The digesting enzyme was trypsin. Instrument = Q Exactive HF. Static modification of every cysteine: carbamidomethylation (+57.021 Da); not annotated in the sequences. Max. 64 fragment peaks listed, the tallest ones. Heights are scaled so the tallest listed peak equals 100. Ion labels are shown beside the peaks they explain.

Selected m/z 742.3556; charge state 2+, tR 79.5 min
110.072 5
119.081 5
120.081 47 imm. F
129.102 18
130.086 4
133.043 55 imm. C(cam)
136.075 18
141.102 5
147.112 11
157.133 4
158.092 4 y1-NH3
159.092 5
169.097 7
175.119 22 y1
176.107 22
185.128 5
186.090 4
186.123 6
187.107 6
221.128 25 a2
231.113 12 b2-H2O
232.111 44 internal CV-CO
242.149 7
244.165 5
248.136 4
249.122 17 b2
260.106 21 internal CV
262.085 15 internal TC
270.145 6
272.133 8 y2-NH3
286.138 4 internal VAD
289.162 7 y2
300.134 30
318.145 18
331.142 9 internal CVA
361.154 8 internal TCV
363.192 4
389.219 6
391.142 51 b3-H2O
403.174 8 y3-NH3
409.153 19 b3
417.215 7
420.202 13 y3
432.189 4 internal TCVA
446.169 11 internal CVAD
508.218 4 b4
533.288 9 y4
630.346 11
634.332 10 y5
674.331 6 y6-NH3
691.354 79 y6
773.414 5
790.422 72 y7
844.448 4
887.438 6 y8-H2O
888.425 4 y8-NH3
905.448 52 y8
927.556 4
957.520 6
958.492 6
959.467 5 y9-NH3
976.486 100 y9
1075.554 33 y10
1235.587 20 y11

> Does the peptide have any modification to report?
The answer is no.

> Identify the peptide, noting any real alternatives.
- FTCVADVGTIMNR (99%)

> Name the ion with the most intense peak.
The identity of the m/z 976.486 peak is y9: the last 9 residues (ADVGTIMNR), charge 1+.

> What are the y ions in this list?
y1, y2, y3, y4, y5, y6, y7, y8, y9, y10 and y11.

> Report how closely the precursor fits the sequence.
The calculated m/z is 742.3552, so the error is +0.5 ppm.

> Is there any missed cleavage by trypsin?
It has none.